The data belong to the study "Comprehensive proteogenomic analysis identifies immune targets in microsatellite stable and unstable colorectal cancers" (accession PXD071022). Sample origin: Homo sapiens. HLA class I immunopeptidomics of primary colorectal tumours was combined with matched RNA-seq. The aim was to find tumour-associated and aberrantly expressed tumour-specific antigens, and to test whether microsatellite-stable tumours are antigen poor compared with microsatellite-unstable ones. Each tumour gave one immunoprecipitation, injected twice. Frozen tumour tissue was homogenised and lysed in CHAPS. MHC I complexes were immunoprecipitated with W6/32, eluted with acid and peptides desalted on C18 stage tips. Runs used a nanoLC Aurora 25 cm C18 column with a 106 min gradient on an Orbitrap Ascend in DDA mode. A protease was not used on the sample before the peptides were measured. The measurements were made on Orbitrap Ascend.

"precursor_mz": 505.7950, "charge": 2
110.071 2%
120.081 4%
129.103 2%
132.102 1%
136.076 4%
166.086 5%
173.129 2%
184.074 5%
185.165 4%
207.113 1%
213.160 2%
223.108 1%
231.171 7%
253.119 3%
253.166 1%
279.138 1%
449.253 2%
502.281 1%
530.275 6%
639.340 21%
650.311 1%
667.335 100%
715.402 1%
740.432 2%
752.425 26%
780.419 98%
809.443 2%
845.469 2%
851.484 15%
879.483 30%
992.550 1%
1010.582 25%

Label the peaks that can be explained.
y1 at 132.102 | y2 at 231.171 | y7++ at 449.253 | b4 at 530.275 | b5 at 667.335 | b6 at 780.419 | b7 at 879.483 | y2-H2O at 213.160 | b2-NH3 at 253.166 | b5-NH3 at 650.311 | a4 at 502.281 | a5 at 639.340 | a6 at 752.425 | precursor at 1010.582 | H immonium at 110.071

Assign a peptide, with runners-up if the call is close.
LRMEHLVL
Confidence in the match: 99%

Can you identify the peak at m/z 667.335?
m/z 667.335 is identified as b5, representing the first 5 residues (LRMEH), charge 1+.

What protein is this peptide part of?
Cyclin-A2 (CCNA2, P20248), residues 292 to 299.

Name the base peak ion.
Peak m/z 667.335 -> b5: the first 5 residues (LRMEH), charge 1+.